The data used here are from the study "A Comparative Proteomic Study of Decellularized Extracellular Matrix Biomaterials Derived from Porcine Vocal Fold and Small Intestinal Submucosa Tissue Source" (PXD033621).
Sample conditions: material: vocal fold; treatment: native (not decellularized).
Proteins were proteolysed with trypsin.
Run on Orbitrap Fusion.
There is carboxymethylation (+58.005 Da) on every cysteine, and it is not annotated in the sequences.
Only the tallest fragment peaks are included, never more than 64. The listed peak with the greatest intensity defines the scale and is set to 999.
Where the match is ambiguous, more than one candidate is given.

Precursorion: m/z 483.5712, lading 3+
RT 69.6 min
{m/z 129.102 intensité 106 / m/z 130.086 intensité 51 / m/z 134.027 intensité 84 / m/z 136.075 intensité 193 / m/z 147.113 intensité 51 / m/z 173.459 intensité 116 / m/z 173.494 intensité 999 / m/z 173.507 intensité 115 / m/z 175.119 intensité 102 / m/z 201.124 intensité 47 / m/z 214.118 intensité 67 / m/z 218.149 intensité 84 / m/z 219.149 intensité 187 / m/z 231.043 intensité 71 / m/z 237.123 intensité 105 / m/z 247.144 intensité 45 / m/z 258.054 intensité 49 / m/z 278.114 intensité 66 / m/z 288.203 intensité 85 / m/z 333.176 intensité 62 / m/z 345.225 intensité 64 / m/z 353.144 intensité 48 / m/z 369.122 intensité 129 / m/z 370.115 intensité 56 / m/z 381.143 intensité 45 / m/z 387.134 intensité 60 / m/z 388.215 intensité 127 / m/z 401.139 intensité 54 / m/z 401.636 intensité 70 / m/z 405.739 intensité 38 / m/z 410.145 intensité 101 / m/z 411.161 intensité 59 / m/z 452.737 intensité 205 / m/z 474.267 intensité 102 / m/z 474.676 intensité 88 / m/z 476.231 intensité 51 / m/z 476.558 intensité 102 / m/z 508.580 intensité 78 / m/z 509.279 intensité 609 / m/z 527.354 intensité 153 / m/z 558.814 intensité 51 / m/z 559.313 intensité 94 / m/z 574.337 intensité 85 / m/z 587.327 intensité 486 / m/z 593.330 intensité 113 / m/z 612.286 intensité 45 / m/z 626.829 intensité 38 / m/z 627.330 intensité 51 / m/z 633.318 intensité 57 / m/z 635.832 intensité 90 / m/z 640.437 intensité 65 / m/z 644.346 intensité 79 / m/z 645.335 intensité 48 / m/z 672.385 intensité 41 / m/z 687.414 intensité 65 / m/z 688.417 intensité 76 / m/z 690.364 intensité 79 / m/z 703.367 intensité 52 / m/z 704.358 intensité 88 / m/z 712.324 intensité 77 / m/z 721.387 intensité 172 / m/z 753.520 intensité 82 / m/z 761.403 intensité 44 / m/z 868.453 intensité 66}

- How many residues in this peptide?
  Residues: 12.

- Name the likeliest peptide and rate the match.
  CNGVLEGIRICR - near certain

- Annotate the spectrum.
  * 134.027 = a1
* 175.119 = y1
* 258.054 = b2-H2O
* 388.215 = y6²⁺
* 452.737 = y7²⁺
* 509.279 = y8²⁺
* 558.814 = y9²⁺
* 587.327 = y10²⁺
* 635.832 = y11-NH3²⁺
* 644.346 = y11²⁺